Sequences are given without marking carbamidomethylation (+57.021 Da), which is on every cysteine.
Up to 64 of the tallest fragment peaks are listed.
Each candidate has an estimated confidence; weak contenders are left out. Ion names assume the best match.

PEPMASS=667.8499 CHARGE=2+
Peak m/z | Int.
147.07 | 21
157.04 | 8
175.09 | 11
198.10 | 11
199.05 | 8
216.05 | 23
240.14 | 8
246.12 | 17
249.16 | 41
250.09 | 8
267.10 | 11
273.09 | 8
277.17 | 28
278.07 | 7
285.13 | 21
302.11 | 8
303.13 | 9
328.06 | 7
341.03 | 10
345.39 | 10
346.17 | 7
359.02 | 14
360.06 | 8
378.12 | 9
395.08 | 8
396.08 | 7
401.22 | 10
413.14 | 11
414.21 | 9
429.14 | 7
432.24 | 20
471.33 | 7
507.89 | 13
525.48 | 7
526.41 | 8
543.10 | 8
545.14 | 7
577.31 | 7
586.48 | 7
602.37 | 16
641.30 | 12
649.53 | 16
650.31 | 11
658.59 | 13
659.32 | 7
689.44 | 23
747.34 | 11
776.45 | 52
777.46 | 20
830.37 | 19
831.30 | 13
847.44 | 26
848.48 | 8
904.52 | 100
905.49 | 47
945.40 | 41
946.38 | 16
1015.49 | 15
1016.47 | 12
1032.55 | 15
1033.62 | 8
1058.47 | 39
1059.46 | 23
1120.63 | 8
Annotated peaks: y1+ 147.07, y2+ 246.12, y4+ 432.24, y6+ 602.37, y7+ 689.44, y8+ 776.45, y9+ 847.44, y10+ 904.52, y11+ 1032.55, b3+ 216.05, b4+ 303.13, y11-NH3+ 1015.49, b3-H2O+ 198.10, b4-H2O+ 285.13, b5-H2O+ 413.14, b6-NH3+ 471.33, y7++ or y3+ 345.39, y8+ iso1 777.46, y9+ iso1 848.48, y10+ iso1 905.49, y11-NH3+ iso1 1016.47, y11+ iso1 1033.62
Suggested sequence: AGSSQGASSGLSVVK (confident, 99%)
Mods: none | Elemental formula: C54H95N17O22 | Theoretical neutral mass: 1333.6838 Da | From protein: Chromodomain-helicase-DNA-binding protein 8 (CHD8, Q9HCK8) | Residues: 406-420 | Precursor neutral mass: 1333.685 Da | Specificity: one end was not made by the enzyme | Residues the ladder does not order: A1-S3, G10-L11, S12-V13

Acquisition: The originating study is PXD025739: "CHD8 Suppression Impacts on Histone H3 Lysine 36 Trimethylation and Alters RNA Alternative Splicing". Taxon: Homo sapiens. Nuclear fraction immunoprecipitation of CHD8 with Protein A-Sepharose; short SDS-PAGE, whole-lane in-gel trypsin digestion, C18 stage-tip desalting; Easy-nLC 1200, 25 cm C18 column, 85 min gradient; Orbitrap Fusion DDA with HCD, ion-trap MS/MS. Sample details: strain: iPSC-derived neural progenitor line GM8330-8; material: nuclear fraction; treatment: CHD8 immunoprecipitation (antibody NB100-60417, N-terminal); extract: co-immunoprecipitate, in-gel trypsin digest. Protease used: trypsin. Mass spectrometer: Orbitrap Fusion. Fragmentation method: HCD. Fragment masses are of low resolution, good to about 0.5 m/z.